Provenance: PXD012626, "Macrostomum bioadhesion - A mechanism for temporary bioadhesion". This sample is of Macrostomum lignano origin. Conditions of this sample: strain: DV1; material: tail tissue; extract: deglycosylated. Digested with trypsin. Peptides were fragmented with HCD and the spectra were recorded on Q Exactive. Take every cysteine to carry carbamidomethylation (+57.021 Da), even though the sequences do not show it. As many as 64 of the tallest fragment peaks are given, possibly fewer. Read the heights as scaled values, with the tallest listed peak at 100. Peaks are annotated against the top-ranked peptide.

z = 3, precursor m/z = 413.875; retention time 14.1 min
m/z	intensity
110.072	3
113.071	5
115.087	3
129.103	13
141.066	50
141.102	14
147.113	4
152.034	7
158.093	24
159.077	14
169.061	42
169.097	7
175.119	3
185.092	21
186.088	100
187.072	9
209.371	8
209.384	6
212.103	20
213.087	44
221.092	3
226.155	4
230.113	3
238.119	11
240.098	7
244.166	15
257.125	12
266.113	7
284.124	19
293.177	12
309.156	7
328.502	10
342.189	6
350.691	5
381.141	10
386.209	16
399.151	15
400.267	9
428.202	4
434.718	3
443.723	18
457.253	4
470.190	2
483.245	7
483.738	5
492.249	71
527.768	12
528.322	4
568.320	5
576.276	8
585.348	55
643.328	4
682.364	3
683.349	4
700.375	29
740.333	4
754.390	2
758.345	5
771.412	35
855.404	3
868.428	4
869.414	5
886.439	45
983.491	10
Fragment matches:
147.113,y1
244.166,y2
400.267,y3
528.322,y4
585.348,y5
293.177,y5^2
700.375,y6
350.691,y6^2
771.412,y7
386.209,y7^2
886.439,y8
443.723,y8^2
983.491,y9
492.249,y9^2
328.502,y9^3
527.768,y10^2
186.088,b2
257.125,b3
129.103,y1-H2O
226.155,y2-H2O
568.320,y5-NH3
682.364,y6-H2O
683.349,y6-NH3
754.390,y7-NH3
868.428,y8-H2O
869.414,y8-NH3
434.718,y8-H2O^2
483.245,y9-H2O^2
483.738,y9-NH3^2
576.276,y11-NH3^2
169.061,b2-NH3
240.098,b3-NH3
158.093,a2
141.102,int AP-CO
159.077,int DA-CO
169.097,int AP
185.092,int PD-CO
187.072,int DA
213.087,int PD
284.124,int APD
342.189,int GQR
399.151,int PDAD
Hits:
1) ANAPDADGQRPK | 0.99
PTMs: none | Molecular formula: C50H82N18O19 | Theoretical neutral mass: 1238.6004 Da | Share of listed intensity explained: 81% | Backbone bonds with an ion: 10 of 11 | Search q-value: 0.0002